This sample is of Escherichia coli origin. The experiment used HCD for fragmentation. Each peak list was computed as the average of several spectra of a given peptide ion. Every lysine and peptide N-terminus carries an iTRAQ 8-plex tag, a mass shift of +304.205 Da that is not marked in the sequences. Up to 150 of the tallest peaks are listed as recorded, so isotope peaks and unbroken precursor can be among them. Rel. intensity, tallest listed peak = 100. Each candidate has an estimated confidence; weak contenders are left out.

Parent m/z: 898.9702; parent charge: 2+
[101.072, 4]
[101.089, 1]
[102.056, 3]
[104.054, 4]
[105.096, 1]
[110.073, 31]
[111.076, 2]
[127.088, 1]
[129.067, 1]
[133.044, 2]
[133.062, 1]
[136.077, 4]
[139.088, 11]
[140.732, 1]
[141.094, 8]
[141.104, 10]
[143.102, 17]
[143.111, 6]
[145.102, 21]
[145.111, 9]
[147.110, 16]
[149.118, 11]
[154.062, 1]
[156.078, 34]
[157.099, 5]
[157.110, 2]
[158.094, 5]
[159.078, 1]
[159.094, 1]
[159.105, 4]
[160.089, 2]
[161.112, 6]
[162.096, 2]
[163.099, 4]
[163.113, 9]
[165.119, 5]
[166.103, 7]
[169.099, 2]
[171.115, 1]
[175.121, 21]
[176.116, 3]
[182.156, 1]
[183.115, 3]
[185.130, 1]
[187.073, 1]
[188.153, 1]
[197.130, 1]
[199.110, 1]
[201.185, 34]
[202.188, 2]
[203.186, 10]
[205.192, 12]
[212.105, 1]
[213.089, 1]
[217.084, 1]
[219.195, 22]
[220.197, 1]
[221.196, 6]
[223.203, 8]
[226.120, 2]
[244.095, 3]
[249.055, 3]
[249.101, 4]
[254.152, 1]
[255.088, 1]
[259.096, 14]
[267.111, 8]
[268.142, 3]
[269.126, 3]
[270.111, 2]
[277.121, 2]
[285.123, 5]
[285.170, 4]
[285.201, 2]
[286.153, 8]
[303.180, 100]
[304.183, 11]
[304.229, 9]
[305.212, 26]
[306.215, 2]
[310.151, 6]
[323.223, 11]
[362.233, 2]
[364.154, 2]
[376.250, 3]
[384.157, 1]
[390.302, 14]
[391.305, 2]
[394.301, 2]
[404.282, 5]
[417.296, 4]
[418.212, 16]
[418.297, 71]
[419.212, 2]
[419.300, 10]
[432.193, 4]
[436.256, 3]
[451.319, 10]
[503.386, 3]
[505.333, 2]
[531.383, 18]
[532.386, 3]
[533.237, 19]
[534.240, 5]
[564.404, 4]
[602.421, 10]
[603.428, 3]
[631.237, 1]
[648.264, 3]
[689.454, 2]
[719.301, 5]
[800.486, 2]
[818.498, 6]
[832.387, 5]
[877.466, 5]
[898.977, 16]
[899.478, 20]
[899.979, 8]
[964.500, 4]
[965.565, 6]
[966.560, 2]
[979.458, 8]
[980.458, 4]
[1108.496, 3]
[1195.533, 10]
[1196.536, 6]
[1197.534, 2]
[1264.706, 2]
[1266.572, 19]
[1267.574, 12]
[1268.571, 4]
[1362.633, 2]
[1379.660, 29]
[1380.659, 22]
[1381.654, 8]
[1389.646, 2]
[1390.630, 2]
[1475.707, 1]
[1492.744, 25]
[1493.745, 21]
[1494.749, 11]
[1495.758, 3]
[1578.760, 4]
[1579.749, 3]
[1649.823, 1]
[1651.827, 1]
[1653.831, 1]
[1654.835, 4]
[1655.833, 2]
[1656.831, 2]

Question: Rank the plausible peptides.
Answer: IIASEFLADDDQR
Confidence in the match: confident, 99%

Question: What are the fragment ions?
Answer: 175.121 y1, 303.180 y2, 418.212 y3, 533.237 y4, 648.264 y5, 719.301 y6, 832.387 y7, 979.458 y8, 1108.496 y9, 1195.533 y10, 1266.572 y11, 1379.660 y12, 418.297 b1, 531.383 b2, 602.421 b3, 689.454 b4, 818.498 b5, 965.565 b6, 1264.706 b9, 157.110 y1-18, 158.094 y1-17, 285.170 y2-18, 286.153 y2-17, 631.237 y5-17, 1362.633 y12-17, 800.486 b5-18, 390.302 a1, 503.386 a2, 898.977 precursor^2+, 159.078 internal-AS, 185.130 internal-IA, 187.073 internal-AD, 217.084 internal-SE, 244.095 internal-DQ, 277.121 internal-EF, 364.154 internal-SEF, 101.072 Q immonium, 102.056 E immonium, 305.212 cleaved tag, 304.183 y2 iso1, 306.215 cleaved tag iso1, 391.305 a1 iso1, 419.212 y3 iso1, 419.300 b1 iso1, 532.386 b2 iso1, 534.240 y4 iso1, 603.428 b3 iso1, 899.478 precursor^2+ iso1, 899.979 precursor^2+ iso2, 966.560 b6 iso1, 980.458 y8 iso1, 1196.536 y10 iso1, 1197.534 y10 iso2, 1267.574 y11 iso1, 1268.571 y11 iso2, 1380.659 y12 iso1, 1381.654 y12 iso2

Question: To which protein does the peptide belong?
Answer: Aldose 1-epimerase (galM, P0A9C3), residues 227 to 239.

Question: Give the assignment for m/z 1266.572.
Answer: The peak at m/z 1266.572 is assigned to y11, which represents the last 11 residues (ASEFLADDDQR), charge 1+.

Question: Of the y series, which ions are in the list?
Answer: y1, y2, y3, y4, y5, y6, y7, y8, y9, y10, y11 and y12.

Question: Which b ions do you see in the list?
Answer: b1, b2, b3, b4, b5, b6 and b9.